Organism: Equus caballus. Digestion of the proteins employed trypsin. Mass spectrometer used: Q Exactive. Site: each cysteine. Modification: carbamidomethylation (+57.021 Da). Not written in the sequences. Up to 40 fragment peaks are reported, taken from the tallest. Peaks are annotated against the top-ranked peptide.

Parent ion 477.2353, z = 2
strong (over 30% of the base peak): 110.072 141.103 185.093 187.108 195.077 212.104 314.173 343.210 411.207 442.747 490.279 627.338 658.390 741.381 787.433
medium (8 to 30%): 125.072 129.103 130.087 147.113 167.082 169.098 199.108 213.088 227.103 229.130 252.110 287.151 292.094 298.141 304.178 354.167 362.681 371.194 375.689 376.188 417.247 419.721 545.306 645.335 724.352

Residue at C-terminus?
Residue: alanine (A).

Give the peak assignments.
{"immonium H": 110.072, "y(2)-H2O": 169.098, "a(2)": 185.093, "y(2)": 187.108, "b(2)-H2O": 195.077, "int. PN": 212.104, "b(2)": 213.088, "int. NH": 252.110, "int. FR": 304.178, "y(5)++": 314.173, "y(3)": 343.210, "y(6)-NH3++": 362.681, "y(6)++": 371.194, "y(7)-NH3++": 411.207, "y(7)++": 419.721, "y(4)": 490.279, "y(5)": 627.338, "y(6)-NH3": 724.352, "y(6)": 741.381}

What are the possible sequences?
{"DPNHFRPA": "99%"}

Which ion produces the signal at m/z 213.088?
The peak at m/z 213.088 is the ion b(2), which here means the first 2 residues (DP), charge 1+.

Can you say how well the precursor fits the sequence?
We calculate m/z 477.2330, so the error is +4.7 ppm.

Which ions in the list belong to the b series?
b2.

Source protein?
Serum amyloid A protein (LOC102150143, F6ZPQ6), residues 115 to 122.